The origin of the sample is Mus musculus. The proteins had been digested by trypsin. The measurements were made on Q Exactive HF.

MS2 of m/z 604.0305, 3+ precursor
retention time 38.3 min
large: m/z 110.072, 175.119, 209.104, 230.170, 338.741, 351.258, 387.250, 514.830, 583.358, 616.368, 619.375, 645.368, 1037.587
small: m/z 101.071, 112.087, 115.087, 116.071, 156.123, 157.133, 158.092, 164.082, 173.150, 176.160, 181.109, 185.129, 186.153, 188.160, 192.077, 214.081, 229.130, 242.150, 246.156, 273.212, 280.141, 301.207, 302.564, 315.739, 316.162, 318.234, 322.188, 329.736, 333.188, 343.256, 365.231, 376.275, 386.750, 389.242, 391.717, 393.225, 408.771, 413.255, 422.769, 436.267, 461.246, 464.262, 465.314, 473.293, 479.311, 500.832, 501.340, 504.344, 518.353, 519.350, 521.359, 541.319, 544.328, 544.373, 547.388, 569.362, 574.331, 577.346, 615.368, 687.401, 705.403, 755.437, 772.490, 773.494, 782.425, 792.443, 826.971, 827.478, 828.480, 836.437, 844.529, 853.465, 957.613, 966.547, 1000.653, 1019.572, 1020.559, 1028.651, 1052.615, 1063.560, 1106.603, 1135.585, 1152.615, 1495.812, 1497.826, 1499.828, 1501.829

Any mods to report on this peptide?
Yes (a TMT 6/10/11-plex tag on the N-terminus, a TMT 6/10/11-plex tag on K2 and deamidation on N3).

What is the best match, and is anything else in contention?
[TMT6plex]-AK[TMT6plex]N[Deamidated]ALAHALQSAR
Confidence: 0.99
Next best: -

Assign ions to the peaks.
101.07: imm. Q
110.07: imm. H
112.09: imm. R-NH3
157.13: internal-AL-CO
158.09: y1-NH3
175.12: y1
181.11: internal-AH-CO
185.13: internal-AL
209.10: internal-AH
229.13: y2-NH3
230.17: intact tag
242.15: internal-LQ
246.16: y2
273.21: a1
280.14: internal-AHA
301.21: b1
316.16: y3-NH3
322.19: internal-LAH
329.74: b2++
333.19: y3
387.25: b3++
391.72: y7++
393.23: internal-ALAH
422.77: b4++
461.25: y4
473.29: internal-K[TMT6plex]N[Deamidated]
479.31: b5++
514.83: b6++
544.33: internal-K[TMT6plex]N[Deamidated]A
574.33: y5
583.36: b7++
645.37: y6
755.44: y12++
773.49: b3
782.43: y7
836.44: y8-NH3
844.53: b4
853.47: y8
957.61: b5
966.55: y9
1000.65: a6
1019.57: y10-H2O
1020.56: y10-NH3
1028.65: b6
1037.59: y10
1135.59: y11-NH3
1152.62: y11